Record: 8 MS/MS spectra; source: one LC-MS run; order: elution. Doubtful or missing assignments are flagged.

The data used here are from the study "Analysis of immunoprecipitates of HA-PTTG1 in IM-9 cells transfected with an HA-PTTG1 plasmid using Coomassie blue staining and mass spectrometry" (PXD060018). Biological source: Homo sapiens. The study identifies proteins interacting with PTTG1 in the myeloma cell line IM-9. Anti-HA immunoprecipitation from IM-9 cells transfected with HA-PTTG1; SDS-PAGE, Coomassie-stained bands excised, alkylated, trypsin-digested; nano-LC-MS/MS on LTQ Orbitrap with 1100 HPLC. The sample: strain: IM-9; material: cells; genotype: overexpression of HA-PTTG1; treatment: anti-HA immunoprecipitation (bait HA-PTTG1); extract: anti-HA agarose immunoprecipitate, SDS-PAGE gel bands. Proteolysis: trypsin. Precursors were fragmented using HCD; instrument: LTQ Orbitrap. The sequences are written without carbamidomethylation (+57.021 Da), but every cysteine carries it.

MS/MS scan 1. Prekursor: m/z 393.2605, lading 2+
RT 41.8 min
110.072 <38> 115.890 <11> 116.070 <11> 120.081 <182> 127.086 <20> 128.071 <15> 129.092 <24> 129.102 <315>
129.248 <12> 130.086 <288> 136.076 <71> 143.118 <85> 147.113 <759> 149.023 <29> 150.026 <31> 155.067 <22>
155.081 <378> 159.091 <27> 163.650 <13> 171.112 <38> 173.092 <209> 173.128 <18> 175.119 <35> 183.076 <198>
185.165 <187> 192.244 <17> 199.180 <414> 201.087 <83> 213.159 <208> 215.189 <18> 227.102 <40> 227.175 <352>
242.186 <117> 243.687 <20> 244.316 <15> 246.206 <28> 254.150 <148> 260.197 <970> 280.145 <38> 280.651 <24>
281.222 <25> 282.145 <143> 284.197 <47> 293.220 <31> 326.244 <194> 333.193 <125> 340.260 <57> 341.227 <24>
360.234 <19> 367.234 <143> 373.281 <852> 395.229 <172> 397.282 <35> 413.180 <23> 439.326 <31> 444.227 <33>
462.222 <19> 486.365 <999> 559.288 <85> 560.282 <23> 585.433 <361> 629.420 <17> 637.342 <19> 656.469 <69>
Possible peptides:
- EAVLLLK: 0.95
Mods: none; Molecular formula: C37H68N8O10; Stretches of unproven order: none
Fragment ions: y1-H2O+ = 129.10, y1-NH3+ = 130.09, int. AV-CO = 143.12, y1+ = 147.11, int. AV = 171.11, a2+ = 173.09, b2-H2O+ = 183.08, int. VL-CO = 185.17, int. LL-CO = 199.18, b2+ = 201.09, int. VL = 213.16, int. LL = 227.18, y2-H2O+ = 242.19, y4++ = 243.69, y2+ = 260.20, b3-H2O+ = 282.15, int. AVL = 284.20, y5++ = 293.22, int. VLL = 326.24, int. LLL = 340.26, y3+ = 373.28, b4-H2O+ = 395.23, int. AVLL = 397.28, int. VLLL = 439.33, y4+ = 486.37, y5+ = 585.43, y6+ = 656.47

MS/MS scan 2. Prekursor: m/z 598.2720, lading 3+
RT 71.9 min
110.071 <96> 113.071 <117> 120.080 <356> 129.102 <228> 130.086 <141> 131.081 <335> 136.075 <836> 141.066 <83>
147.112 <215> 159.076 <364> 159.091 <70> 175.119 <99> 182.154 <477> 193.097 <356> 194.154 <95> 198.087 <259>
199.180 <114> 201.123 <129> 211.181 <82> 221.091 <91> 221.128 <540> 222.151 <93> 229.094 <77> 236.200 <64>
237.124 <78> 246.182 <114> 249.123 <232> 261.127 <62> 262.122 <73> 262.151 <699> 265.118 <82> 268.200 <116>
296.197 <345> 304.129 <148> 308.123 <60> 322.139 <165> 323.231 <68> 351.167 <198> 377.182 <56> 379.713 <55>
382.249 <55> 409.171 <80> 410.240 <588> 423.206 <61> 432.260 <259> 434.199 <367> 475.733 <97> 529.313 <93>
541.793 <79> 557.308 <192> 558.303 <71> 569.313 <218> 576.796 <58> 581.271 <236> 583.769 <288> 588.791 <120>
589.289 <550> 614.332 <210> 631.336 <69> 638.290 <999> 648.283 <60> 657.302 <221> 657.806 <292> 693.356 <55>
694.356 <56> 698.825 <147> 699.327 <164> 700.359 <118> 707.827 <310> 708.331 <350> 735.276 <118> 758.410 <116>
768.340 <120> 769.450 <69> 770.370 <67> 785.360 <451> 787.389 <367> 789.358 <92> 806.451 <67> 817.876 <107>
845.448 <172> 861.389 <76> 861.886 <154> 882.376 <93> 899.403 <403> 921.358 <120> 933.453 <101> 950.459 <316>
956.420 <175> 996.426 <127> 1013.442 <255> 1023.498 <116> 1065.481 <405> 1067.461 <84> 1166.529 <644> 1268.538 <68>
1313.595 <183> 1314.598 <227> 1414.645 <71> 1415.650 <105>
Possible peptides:
- ASGYTFTSYAM(+15.99)HWVR: 0.90
Mods: oxidation on M11; Molecular formula: C82H113N21O23S; Stretches of unproven order: S8-V14
Fragment ions: Imm-H = 110.07, Imm-F = 120.08, a2+ = 131.08, Imm-Y = 136.08, b2-H2O+ = 141.07, b2+ = 159.08, Imm-W = 159.09, y1+ = 175.12, b3-H2O+ = 198.09, int. GYT-H2O = 304.13, int. SGY = 308.12, int. GYT = 322.14, int. SGYT = 409.17, y9++ = 583.77, y10++ = 657.30, y10++ isotope = 657.81, y11-H2O++ = 698.83, y11-H2O++ isotope = 699.33, y11++ = 707.83, y11++ isotope = 708.33, y12++ = 789.36, y13++ = 817.88, y14++ = 861.39, y14++ isotope = 861.89, y8+ = 1065.48, y9+ = 1166.53, y10+ = 1313.60, y10+ isotope = 1314.60, y11+ = 1414.65, y11+ isotope = 1415.65

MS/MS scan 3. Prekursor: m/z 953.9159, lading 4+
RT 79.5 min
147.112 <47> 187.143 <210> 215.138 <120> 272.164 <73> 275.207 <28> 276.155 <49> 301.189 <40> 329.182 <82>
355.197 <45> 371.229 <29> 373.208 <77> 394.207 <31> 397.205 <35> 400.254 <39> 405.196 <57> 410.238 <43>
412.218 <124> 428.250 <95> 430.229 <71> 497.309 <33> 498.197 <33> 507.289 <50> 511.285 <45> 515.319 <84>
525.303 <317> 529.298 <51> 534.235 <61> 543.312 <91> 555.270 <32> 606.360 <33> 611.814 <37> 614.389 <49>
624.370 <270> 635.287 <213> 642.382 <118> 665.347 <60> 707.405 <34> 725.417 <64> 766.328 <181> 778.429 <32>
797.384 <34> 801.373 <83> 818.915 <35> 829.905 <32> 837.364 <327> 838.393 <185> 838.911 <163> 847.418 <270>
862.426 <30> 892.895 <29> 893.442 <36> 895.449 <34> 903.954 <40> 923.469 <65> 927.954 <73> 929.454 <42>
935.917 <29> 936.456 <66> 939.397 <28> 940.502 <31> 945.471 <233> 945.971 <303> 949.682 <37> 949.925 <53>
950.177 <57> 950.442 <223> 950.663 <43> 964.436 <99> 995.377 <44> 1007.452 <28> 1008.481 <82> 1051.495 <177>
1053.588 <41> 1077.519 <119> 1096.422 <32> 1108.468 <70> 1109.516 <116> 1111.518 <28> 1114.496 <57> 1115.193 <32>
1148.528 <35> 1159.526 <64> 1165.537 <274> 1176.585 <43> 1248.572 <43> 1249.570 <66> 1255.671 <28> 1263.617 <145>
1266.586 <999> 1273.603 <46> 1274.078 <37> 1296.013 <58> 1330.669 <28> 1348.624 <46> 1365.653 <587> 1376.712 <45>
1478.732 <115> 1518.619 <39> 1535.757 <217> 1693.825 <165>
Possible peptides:
- DDQNPHSSNICNISCDKFLDDDLTDDIMCVKK: 0.90
Mods: only the fixed ones; Molecular formula: C155H246N44O60S4; Stretches of unproven order: D1-N9, C11-I13, S14-D22, M28-V30
Fragment ions: y1+ = 147.11, y2+ = 275.21, b9++ = 498.20, y9++ = 555.27, y10++ = 611.81, y5+ = 665.35, y6+ = 778.43, y7+ = 893.44, b9+ = 995.38, y8+ = 1008.48, b10+ = 1108.47, y9+ = 1109.52, b19-H2O++ = 1114.50, y19++ = 1159.53, b22++ = 1296.01

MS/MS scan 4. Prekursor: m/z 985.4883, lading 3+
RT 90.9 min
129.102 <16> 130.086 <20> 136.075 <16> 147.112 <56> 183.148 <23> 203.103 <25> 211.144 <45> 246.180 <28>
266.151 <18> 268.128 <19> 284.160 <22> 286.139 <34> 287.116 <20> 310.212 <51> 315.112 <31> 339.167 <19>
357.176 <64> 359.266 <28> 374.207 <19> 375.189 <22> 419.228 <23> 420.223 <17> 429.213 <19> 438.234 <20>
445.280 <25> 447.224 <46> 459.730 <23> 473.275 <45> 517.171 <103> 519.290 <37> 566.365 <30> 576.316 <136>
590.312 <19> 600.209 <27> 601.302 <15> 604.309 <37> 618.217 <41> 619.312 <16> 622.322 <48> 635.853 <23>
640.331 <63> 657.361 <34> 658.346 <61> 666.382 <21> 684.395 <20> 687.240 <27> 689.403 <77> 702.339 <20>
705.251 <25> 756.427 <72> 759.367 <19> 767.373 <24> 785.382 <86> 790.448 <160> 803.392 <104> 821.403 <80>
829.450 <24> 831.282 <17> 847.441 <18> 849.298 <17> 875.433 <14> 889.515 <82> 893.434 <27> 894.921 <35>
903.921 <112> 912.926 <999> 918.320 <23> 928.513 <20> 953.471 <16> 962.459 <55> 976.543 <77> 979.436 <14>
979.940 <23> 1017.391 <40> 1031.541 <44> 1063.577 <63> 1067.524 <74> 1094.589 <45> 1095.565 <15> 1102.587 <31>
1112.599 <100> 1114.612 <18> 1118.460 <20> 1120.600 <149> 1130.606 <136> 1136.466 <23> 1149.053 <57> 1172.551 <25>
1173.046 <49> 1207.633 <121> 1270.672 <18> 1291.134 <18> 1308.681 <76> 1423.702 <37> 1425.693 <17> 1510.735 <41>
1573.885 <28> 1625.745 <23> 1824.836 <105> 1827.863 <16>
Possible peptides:
- TTTAPSVYPLVPGCSDTSGSSVTLGCLVK: 0.99
Mods: only the fixed ones; Molecular formula: C126H208N32O45S2; Stretches of unproven order: T3-A4, P5-V7, P9-L10, P12-C14
Fragment ions: y1-H2O+ = 129.10, y1-NH3+ = 130.09, Imm-Y = 136.08, y1+ = 147.11, int. PL-CO = 183.15, b2+ = 203.10, int. PL = 211.14, y2+ = 246.18, int. PSV-H2O = 266.15, int. PSV = 284.16, b3-H2O+ = 286.14, int. PLV = 310.21, int. PGC = 315.11, b4-H2O+ = 357.18, y3+ = 359.27, int. YPL = 374.21, b4+ = 375.19, int. PSVY = 447.22, int. VYPL = 473.28, int. PGCSD = 517.17, y4+ = 519.29, y5+ = 576.32, int. PGCSDT = 618.22, b7-H2O+ = 640.33, int. PSVYPL = 657.36, b7+ = 658.35, y6+ = 689.40, y7+ = 790.45, b8-H2O+ = 803.39, b8+ = 821.40, y8+ = 889.52, y18-H2O++ = 903.92, y18++ = 912.93, y19++ = 962.46, y9+ = 976.54, b10+ = 1031.54, y10+ = 1063.58, y21++ = 1067.52, y11-H2O+ = 1102.59, b11-H2O+ = 1112.60, y11+ = 1120.60, b11+ = 1130.61, y22++ = 1149.05, y12+ = 1207.63, y13+ = 1308.68, y14+ = 1423.70, y15+ = 1510.74, y18+ = 1824.84

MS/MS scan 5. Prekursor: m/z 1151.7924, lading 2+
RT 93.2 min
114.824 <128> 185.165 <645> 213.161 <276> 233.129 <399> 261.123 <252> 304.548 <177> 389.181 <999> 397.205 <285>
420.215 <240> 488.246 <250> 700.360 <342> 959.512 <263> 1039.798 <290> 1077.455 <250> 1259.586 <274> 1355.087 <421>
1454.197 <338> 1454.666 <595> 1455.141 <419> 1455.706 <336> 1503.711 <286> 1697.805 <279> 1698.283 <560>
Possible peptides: unknown

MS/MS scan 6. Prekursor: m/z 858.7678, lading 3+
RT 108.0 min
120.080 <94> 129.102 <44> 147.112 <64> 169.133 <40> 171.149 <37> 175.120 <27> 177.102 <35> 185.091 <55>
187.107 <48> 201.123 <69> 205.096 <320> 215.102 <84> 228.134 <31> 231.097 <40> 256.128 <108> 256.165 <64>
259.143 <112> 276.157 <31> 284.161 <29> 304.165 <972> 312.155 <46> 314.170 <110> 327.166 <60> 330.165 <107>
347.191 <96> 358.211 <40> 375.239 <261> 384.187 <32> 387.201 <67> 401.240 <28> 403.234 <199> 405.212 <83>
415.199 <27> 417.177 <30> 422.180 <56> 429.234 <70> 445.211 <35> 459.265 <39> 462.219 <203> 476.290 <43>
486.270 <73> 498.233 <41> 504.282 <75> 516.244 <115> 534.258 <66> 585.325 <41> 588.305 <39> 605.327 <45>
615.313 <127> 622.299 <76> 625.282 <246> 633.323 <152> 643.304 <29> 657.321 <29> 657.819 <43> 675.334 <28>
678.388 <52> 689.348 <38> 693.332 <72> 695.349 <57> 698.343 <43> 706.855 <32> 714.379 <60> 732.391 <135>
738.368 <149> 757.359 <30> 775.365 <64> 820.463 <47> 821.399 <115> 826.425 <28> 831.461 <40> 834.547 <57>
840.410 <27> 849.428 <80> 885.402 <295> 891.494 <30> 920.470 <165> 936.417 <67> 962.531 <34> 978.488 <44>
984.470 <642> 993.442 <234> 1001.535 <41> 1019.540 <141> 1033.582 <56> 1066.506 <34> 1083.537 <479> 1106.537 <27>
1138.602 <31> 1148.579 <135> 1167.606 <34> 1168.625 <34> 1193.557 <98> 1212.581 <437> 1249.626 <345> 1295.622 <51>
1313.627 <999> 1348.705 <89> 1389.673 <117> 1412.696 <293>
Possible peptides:
- DVVMTQTPLSLPVSLGDQASISCR: 0.90
Mods: only the fixed ones; Molecular formula: C108H184N30O38S2; Stretches of unproven order: D1-V2, T5-T7, P8-L11, P12-V13, S20-I21, S22-C23
Fragment ions: y1+ = 175.12, a2+ = 187.11, b2+ = 215.10, b3+ = 314.17, y3+ = 422.18, b4+ = 445.21, y5+ = 622.30, y6-H2O+ = 675.33, y6+ = 693.33, y13++ = 695.35, b7-H2O+ = 757.36, b7+ = 775.37, y7+ = 821.40, y8+ = 936.42, y9+ = 993.44, y10+ = 1106.54, b11-H2O+ = 1167.61, y11+ = 1193.56, y13+ = 1389.67
Probable co-eluting peptide: FGVVTEVVM(+15.99)IYDAEK, 2+, precursor 858.43. Ions: y1+ = 147.11, b2+ = 205.10, y2+ = 276.16, b3+ = 304.17, y3+ = 347.19, b4+ = 403.23, y4+ = 462.22, b5+ = 504.28, y5+ = 625.28, b6+ = 633.32, b7+ = 732.39, y6+ = 738.37, b8+ = 831.46, y7+ = 885.40, y8+ = 984.47, y9+ = 1083.54, y10+ = 1212.58, y11+ = 1313.63, y12+ = 1412.70

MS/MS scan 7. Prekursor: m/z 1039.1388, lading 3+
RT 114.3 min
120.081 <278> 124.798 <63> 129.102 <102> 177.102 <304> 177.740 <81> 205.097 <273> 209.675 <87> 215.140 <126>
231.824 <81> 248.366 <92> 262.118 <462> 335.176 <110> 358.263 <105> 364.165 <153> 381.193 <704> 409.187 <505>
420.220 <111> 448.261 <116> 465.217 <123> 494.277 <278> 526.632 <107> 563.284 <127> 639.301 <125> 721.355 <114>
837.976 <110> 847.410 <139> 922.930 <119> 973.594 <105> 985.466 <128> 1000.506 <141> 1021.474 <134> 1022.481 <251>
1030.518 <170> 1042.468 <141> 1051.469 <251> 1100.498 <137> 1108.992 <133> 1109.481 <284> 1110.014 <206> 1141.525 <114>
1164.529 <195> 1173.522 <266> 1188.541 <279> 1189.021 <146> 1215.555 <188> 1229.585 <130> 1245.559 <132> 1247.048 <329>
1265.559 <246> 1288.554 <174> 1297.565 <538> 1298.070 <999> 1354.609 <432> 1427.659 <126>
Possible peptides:
- GFGFITFEDEQSVDQAVNM(+15.99)HFHDIMGK: 0.99
Mods: oxidation on M19; Molecular formula: C138H199N35O44S2; Stretches of unproven order: G1-F2, E10-Q11, S12-V17, N18-H20, F21-H22, M25-K27
Fragment ions: Imm-F = 120.08, y1-H2O+ = 129.10, a2+ = 177.10, b2+ = 205.10, b3+ = 262.12, y3+ = 335.18, a4+ = 381.19, b4+ = 409.19, y4+ = 448.26, y5+ = 563.28, y7+ = 847.41, y16++ = 922.93, y18-H2O++ = 1042.47, y18++ = 1051.47, y19++ = 1108.99, y20++ = 1173.52, y10+ = 1245.56, y21++ = 1247.05, y22-H2O++ = 1288.55, y22++ = 1297.57, y22++ isotope = 1298.07, y24++ = 1427.66

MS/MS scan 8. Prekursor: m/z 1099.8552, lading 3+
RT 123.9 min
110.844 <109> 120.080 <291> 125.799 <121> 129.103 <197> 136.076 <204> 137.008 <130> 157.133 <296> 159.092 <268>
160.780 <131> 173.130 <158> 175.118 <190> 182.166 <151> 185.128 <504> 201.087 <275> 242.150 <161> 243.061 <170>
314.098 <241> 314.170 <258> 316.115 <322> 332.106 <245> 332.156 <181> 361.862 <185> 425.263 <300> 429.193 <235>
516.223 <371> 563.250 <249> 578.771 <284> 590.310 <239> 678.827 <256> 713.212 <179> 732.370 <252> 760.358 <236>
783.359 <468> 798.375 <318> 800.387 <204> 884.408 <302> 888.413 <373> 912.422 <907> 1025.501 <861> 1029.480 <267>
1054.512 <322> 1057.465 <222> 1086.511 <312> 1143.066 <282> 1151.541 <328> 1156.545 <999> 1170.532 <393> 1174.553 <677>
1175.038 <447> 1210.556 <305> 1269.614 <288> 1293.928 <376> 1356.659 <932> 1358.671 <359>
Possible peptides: unassigned